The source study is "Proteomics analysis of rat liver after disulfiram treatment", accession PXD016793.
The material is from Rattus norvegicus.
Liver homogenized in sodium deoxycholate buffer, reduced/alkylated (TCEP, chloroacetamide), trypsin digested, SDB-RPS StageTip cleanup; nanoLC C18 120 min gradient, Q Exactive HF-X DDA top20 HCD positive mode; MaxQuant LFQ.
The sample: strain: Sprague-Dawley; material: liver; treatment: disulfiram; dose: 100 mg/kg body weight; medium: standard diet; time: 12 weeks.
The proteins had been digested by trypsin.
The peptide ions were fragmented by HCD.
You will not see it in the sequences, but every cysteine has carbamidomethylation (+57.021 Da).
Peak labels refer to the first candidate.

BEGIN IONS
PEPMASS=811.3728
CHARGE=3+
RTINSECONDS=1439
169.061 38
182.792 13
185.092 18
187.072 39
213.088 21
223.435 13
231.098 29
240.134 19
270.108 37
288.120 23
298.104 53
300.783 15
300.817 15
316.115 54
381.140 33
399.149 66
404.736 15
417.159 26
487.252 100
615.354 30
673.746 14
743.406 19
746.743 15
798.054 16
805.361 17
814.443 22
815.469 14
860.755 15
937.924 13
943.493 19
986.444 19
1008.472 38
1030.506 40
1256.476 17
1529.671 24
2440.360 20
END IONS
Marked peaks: {"y4": 487.25, "b4-18": 399.15, "b3": 316.12, "b3-18": 298.10, "y9": 1030.51, "b2": 187.07, "b2-18": 169.06, "y18^2": 1008.47, "y5": 615.35, "int(ET)": 231.10, "b4": 417.16, "a3": 288.12, "y7": 814.44, "int(PD)": 213.09, "y6": 743.41, "y8": 943.49, "int(PD-28)": 185.09, "b12-18": 1256.48, "prec-18^3": 805.36}
Rank 1: EGETPDEKESGDKSEAQKPNEK, probability 90%
Theoretical neutral mass: 2431.0987 Da | Mass error: -0.9 ppm | Intensity explained: 68% | Cleavages seen: 9 of 21 | Order taken from the database: E1-G2, P5-K13, P19-K22